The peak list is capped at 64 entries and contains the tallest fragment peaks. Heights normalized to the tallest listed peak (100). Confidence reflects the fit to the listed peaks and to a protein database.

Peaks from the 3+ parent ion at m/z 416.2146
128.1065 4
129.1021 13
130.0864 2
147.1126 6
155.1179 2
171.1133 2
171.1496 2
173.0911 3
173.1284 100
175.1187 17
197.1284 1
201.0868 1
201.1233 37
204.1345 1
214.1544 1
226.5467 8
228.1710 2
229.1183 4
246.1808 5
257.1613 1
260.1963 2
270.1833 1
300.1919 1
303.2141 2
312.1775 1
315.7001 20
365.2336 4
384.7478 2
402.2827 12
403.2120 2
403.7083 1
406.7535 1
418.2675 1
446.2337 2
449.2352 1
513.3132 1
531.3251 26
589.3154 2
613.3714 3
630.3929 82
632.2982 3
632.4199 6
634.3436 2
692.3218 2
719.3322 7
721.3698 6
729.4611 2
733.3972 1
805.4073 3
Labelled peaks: 175.1187 y1 +R, 312.1775 y2 +H, 449.2352 y3 +H, 692.3218 y5 +NE, 805.4073 y6 +L, 201.0868 b2 +AE, 173.0911 a2
Peptide: AEQILNEHHR 90%
Precursor error: +0.4 ppm
Share of listed intensity explained: 7%
Bonds covered: 6 of 9
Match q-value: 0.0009
Likely also present: TVVEVKR (2+), giving 201.1233 b2, 300.1919 b3, 303.2141 y2, 402.2827 y3, 531.3251 y4, 630.3929 y5, 729.4611 y6

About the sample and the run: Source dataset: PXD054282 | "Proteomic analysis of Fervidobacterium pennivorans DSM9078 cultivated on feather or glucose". Sample source (organism): Fervidobacterium pennivorans DSM 9078. Experimental condition: strain: DSM 9078; genome: CP003260. Digestion: trypsin. The peptides were measured on Orbitrap Exploris 480.